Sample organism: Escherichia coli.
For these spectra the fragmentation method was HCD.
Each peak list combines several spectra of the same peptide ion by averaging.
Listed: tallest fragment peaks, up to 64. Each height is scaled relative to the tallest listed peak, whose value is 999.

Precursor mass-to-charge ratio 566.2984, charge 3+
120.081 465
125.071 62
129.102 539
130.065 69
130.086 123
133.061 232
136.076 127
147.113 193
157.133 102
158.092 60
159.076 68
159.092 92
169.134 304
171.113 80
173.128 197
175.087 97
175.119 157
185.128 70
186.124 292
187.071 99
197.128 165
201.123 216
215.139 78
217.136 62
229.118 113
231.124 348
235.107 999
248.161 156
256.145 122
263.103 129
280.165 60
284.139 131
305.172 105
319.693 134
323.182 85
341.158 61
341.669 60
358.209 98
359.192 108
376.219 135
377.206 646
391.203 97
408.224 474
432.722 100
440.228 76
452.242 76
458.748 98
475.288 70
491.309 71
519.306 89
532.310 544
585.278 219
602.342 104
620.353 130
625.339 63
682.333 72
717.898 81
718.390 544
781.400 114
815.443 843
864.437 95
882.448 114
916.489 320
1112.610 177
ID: N(deam)FGKHPVTPWGVQTK, 0.99
Modified residues: deamidation on N1
Monoisotopic mass: 1695.8733 Da
Share of listed intensity explained: 72%
Protein match: Large ribosomal subunit protein uL2 (rplB, P60422)
Taxon: Escherichia coli
Residues the ladder does not order: N1-F2, G3-K4
Peak annotations: 235.107 is a2, 815.443 is y7, 532.310 is y5, 718.390 is y6, 129.102 is y1-H2O, 408.224 is y7++, 120.081 is imm F, 916.489 is y8, 169.134 is internal-PV-CO, 186.124 is internal-GK, 585.278 is b5, 201.123 is internal-VT, 173.128 is internal-VT-CO, 147.113 is y1, 1112.610 is y10, 197.128 is internal-PV, 248.161 is y2, 376.219 is y3, 284.139 is b5-H2O++, 263.103 is b2, 130.086 is y1-NH3, 882.448 is b8, 781.400 is b7, 359.192 is y3-NH3, 432.722 is b8-H2O++, 358.209 is y3-H2O, 458.748 is y8++, 391.203 is b7++, 864.437 is b8-H2O, 159.092 is imm W, 323.182 is internal-GKH, 717.898 is y13++, 440.228 is internal-PWGV, 682.333 is b6, 475.288 is y4, 625.339 is y11++, 341.158 is internal-PWG, 341.669 is b6++